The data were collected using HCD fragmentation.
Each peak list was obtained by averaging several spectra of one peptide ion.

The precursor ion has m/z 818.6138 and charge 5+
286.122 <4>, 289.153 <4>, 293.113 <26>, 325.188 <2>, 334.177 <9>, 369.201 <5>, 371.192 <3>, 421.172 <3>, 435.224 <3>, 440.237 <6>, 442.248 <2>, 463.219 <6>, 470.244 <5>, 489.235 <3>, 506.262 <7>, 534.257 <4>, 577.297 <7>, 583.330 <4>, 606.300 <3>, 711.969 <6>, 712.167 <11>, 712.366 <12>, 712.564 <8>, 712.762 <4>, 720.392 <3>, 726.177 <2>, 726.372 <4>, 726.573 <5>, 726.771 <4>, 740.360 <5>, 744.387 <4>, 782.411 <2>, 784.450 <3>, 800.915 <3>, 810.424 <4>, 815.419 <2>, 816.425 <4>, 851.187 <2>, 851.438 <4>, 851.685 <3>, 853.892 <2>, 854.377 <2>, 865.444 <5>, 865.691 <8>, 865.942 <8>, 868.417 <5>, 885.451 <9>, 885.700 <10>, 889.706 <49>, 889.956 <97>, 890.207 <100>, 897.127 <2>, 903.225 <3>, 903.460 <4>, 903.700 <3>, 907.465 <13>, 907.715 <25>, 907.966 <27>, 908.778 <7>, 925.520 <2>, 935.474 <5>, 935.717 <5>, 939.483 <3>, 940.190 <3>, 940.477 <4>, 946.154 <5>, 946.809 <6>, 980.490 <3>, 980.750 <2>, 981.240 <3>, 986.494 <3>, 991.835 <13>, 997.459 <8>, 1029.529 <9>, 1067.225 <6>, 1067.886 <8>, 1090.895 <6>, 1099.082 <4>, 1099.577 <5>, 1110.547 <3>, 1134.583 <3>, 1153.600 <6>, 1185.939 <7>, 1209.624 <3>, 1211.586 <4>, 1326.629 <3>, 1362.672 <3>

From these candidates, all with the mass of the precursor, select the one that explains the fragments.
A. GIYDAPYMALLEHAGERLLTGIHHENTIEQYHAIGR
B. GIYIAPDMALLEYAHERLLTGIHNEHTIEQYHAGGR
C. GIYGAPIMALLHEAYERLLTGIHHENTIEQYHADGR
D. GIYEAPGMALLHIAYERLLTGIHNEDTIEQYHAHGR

Candidate D. Matches among the b and y ions: 1 for A, 2 for B, 5 for C and 26 for D.

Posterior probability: 0.99
Explained peaks:
- 289.15: y_5++
- 334.18: b_3
- 369.20: y_3
- 435.22: a_4
- 440.24: y_4
- 463.22: b_4
- 506.26: a_5
- 534.26: b_5
- 577.30: y_5
- 606.30: y_10++
- 740.36: y_6
- 800.92: b_15++
- 853.89: y_14++
- 865.44: b_16++
- 865.94: b_16++ isotope
- 868.42: y_7
- 946.15: y_24+++
- 991.84: y_25+++
- 997.46: y_8
- 1029.53: y_26+++
- 1067.23: y_27+++
- 1090.90: y_28+++
- 1110.55: y_9
- 1134.58: y_29+++
- 1153.60: y_30+++
- 1185.94: y_31+++
- 1209.62: y_32+++
- 1211.59: y_10
- 1326.63: y_11